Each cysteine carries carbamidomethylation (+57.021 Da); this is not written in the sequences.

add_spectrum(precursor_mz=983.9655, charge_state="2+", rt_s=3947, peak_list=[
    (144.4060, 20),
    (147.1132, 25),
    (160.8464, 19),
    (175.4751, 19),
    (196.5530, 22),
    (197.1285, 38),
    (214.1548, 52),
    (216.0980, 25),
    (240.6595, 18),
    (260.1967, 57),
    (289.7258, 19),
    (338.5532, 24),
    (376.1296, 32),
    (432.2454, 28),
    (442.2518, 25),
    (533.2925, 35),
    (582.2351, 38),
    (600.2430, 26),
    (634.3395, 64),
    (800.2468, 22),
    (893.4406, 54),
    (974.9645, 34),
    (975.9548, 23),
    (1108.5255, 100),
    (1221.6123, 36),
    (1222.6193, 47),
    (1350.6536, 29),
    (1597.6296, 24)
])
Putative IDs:
* QLCNTEISQCVTTGDIK (confidence 0.99)
Mods: only the fixed ones
Chemical formula: C79H135N23O31S2
Measured neutral mass: 1965.916 Da
Peak assignments: 147.11 -> y1, 260.20 -> y2, 432.25 -> y4, 533.29 -> y5, 634.34 -> y6, 893.44 -> y8, 1108.53 -> y10, 1221.61 -> y11, 1350.65 -> y12, 600.24 -> b5-NH3, 214.15 -> a2, 974.96 -> precursor-H2O^2, 216.10 -> int. NT, 376.13 -> int. CNT, 1222.62 -> y11 isotope

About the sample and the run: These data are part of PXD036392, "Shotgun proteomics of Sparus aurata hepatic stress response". Derived from Sparus aurata. Experimental condition: material: liver; trial: net handling; time: 45 days. Proteolytic enzyme: trypsin. The mass spectrometer was Q Exactive.